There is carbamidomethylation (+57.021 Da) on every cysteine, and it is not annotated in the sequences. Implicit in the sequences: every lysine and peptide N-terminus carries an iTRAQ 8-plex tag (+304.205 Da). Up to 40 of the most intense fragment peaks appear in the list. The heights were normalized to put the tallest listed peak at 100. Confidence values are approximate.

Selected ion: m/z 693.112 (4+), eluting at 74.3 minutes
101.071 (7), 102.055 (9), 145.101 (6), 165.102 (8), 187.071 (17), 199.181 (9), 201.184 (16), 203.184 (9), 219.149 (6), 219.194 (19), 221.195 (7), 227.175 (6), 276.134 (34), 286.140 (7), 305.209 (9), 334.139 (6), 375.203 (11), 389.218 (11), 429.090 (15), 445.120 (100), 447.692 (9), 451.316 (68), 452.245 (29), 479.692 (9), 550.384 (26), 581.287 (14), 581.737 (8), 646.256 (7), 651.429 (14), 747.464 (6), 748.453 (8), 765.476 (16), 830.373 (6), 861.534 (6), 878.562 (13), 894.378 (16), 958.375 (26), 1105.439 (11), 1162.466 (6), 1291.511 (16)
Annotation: 451.316: y1, 276.134: int FQ, 452.245: b1, 550.384: y2, 958.375: b5, 187.071: int GE, 765.476: y4, 1291.511: b8, 894.378: b5-CH4SO, 581.287: b2, 651.429: y3, 878.562: y5, 1105.439: b6, 389.218: int FQI, 375.203: int VFQ, 199.181: int II-CO, 305.209: intact tag, 102.055: imm E, 748.453: y4-NH3, 286.140: int GEV, 101.071: imm Q, 747.464: y4-H2O, 334.139: int FGE, 861.534: y5-NH3, 227.175: int II, 1162.466: b7
Proposed peptide: M(+15.99)EM(+15.99)DDFGEVFQIILNTVK
Assignment confidence: very high, 99%
Mods: oxidation on M1 and oxidation on M3
Calculated mass: 2768.4226 Da
Matched intensity: 64%
Bonds covered: 11 of 17
Neutral mass: 2768.419 Da
Residues whose order the peaks leave open: M3-D5, V9-I13

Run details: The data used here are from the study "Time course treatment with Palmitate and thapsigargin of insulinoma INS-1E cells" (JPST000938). This one is from Rattus rattus. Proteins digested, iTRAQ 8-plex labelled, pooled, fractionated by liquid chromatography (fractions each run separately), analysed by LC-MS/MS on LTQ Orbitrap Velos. The sample: material: INS-1E insulinoma cells; strain: INS-1E. Cleavage enzyme: trypsin. Instrument and fragmentation method: LTQ Orbitrap Velos, HCD.